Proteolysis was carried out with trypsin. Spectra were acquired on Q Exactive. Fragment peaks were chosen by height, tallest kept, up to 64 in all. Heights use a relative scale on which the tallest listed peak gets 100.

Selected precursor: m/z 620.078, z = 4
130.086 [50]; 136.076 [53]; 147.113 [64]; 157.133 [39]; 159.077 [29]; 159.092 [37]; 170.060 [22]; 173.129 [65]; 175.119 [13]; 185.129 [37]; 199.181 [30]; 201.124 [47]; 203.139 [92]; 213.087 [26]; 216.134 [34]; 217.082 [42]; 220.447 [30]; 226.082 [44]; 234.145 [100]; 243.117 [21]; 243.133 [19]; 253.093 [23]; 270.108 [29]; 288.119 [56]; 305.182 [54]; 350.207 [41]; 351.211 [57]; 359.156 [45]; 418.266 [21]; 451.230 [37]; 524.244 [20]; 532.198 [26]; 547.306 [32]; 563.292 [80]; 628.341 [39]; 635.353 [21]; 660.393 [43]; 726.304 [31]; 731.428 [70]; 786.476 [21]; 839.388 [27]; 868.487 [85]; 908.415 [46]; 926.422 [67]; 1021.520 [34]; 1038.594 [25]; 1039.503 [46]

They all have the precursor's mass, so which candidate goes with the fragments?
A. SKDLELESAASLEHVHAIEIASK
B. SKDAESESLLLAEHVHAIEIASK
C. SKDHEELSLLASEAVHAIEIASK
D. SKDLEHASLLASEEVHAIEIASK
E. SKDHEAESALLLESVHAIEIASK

The answer is SKDHEELSLLASEAVHAIEIASK, option C. Matches (b and y ions) = 9 for A, 9 for B, 14 for C, 9 for D and 9 for E.

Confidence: 99%
Fragment matches: 147.11 = y1, 234.15 = y2, 305.18 = y3, 418.27 = y4, 547.31 = y5, 660.39 = y6, 731.43 = y7, 868.49 = y8, 1038.59 = y10, 216.13 = b2, 726.30 = b6, 839.39 = b7, 926.42 = b8, 1039.50 = b9, 130.09 = y1-NH3, 201.12 = y4-NH3++, 908.42 = b8-H2O, 1021.52 = b19-H2O++, 157.13 = int(LA-CO), 159.08 = int(AS), 185.13 = int(LA), 217.08 = int(SE), 243.13 = int(EL), 253.09 = int(DH), 270.11 = int(ASE-H2O), 288.12 = int(ASE), 359.16 = int(ASEA), 451.23 = int(HAIE)